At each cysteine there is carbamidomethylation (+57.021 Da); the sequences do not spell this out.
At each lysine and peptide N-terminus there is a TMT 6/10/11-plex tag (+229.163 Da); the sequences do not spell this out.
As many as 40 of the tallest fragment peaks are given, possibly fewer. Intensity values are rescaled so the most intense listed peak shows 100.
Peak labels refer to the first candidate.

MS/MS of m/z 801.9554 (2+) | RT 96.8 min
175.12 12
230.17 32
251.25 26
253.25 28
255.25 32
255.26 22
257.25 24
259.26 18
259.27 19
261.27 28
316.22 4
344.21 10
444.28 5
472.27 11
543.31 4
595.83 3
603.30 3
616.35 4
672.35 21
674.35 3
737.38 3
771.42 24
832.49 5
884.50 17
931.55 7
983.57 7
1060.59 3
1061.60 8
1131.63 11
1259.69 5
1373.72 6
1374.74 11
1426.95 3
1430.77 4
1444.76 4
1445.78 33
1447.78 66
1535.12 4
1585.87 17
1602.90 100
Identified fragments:
- y1 +R, 175.12
- y8, 832.49
- y9 +V, 931.55
- y10 +E, 1060.59
- y11 +A, 1131.63
- y12 +Q, 1259.69
- b1 +N, 344.21
- b2 +Q, 472.27
- b3 +A, 543.31
- b4 +E, 672.35
- b5 +V, 771.42
- b6 +I, 884.50
- b7 +V, 983.57
- y6-NH3, 603.30
- a1, 316.22
- a2, 444.28
- p, 1602.90
- cleaved tag, 230.17
First choice: NQAEVIVTSGSLR
P(correct): 99%
Lower-ranked matches: none
Calculated mass: 1601.8940 Da
Error: +1.4 ppm
Matched intensity: 43%
Bond coverage: 8 of 12

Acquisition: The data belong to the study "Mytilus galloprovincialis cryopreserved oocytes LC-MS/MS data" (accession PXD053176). The sample originates from Mytilus galloprovincialis. Sample conditions: material: oocytes; multiplexed conditions: seawater control, DMSO 1.5 M, ethylene glycol 1.5 M, each cryoprotectant with flash freezing or monitored slow freezing; fraction: 4. Digested with trypsin. Acquired on LTQ Orbitrap Elite.